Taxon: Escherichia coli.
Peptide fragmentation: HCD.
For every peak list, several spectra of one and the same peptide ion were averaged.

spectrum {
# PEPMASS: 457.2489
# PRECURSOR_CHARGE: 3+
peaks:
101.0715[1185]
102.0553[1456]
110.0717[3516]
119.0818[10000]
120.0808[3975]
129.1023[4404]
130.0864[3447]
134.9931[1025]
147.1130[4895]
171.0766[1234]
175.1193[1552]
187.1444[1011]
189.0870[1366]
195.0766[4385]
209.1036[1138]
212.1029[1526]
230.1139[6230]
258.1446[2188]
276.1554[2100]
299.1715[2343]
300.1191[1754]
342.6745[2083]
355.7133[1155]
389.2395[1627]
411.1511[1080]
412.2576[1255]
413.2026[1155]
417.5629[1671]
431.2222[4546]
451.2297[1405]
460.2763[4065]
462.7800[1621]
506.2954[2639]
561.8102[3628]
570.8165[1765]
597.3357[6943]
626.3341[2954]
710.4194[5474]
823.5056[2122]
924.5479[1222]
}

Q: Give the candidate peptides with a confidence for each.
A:
1. TQESTLLHAIEK - confident, 99%

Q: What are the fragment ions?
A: 147.1130 y1 | 276.1554 y2 | 389.2395 y3 | 460.2763 y4 | 597.3357 y5 | 299.1715 y5^2 | 710.4194 y6 | 355.7133 y6^2 | 823.5056 y7 | 412.2576 y7^2 | 924.5479 y8 | 462.7800 y8^2 | 506.2954 y9^2 | 570.8165 y10^2 | 230.1139 b2 | 129.1023 y1-H2O | 130.0864 y1-NH3 | 258.1446 y2-H2O | 561.8102 y10-H2O^2 | 626.3341 y11-NH3^2 | 212.1029 b2-H2O | 171.0766 int ST-H2O | 189.0870 int ST | 209.1036 int HA | 451.2297 int HAIE | 101.0715 imm Q | 102.0553 imm E | 110.0717 imm H

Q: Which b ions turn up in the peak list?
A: b2.